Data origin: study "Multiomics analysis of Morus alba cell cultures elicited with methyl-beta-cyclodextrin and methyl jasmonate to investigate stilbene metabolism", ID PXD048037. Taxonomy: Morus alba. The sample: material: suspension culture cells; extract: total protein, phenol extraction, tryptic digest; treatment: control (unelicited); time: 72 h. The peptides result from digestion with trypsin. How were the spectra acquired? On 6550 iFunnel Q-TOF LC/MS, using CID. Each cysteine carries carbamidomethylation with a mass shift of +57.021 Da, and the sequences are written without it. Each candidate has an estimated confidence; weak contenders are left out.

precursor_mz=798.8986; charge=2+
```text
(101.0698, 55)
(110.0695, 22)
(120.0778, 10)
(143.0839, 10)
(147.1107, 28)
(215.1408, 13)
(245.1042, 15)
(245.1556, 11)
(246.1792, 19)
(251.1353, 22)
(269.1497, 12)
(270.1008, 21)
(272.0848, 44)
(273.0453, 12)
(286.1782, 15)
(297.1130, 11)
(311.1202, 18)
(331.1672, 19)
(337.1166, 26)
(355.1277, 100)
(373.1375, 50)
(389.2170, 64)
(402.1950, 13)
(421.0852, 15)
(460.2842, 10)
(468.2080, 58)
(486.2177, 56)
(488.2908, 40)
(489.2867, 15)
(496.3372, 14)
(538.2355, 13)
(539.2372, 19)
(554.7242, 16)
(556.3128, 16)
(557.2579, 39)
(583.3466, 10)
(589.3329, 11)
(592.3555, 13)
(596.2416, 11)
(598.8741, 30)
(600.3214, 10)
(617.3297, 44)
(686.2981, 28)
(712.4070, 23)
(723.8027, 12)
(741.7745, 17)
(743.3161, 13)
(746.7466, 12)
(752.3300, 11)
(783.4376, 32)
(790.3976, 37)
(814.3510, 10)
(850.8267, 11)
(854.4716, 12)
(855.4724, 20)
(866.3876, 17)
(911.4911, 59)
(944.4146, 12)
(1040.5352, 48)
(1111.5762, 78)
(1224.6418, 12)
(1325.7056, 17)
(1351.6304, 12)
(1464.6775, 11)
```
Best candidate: [Formyl]-GDATLAEGAAESLHVK, probability 0.90
Mods: formylation on the N-terminus | Molecular formula: C67H109N19O26 | Monoisotopic mass: 1595.7791 Da | Explained intensity: 55% | Cleavages seen: 11 of 15 | Source protein: Fructose-bisphosphate aldolase (L484_013807, W9R450) | Neutral mass: 1595.783 Da
Marked peaks:
```text
(101.0698, 55) none
(110.0695, 22) imm(H)
(120.0778, 10) none
(143.0839, 10) none
(147.1107, 28) y(1)
(215.1408, 13) int TL
(245.1042, 15) none
(245.1556, 11) none
(246.1792, 19) y(2)
(251.1353, 22) none
(269.1497, 12) none
(270.1008, 21) none
(272.0848, 44) b(3)
(273.0453, 12) none
(286.1782, 15) int ATL
(297.1130, 11) none
(311.1202, 18) none
(331.1672, 19) none
(337.1166, 26) none
(355.1277, 100) b(4)-H2O
(373.1375, 50) b(4)
(389.2170, 64) none
(402.1950, 13) none
(421.0852, 15) none
(460.2842, 10) none
(468.2080, 58) b(5)-H2O
(486.2177, 56) b(5)
(488.2908, 40) none
(489.2867, 15) none
(496.3372, 14) none
(538.2355, 13) none
(539.2372, 19) b(6)-H2O
(554.7242, 16) none
(556.3128, 16) none
(557.2579, 39) b(6)
(583.3466, 10) y(5)
(589.3329, 11) none
(592.3555, 13) none
(596.2416, 11) none
(598.8741, 30) none
(600.3214, 10) none
(617.3297, 44) none
(686.2981, 28) b(7)
(712.4070, 23) y(6)
(723.8027, 12) none
(741.7745, 17) none
(743.3161, 13) b(8)
(746.7466, 12) none
(752.3300, 11) none
(783.4376, 32) y(7)
(790.3976, 37) parent-NH3^2
(814.3510, 10) b(9)
(850.8267, 11) none
(854.4716, 12) y(8)
(855.4724, 20) none
(866.3876, 17) none
(911.4911, 59) y(9)
(944.4146, 12) none
(1040.5352, 48) y(10)
(1111.5762, 78) y(11)
(1224.6418, 12) y(12)
(1325.7056, 17) y(13)
(1351.6304, 12) b(14)
(1464.6775, 11) none
```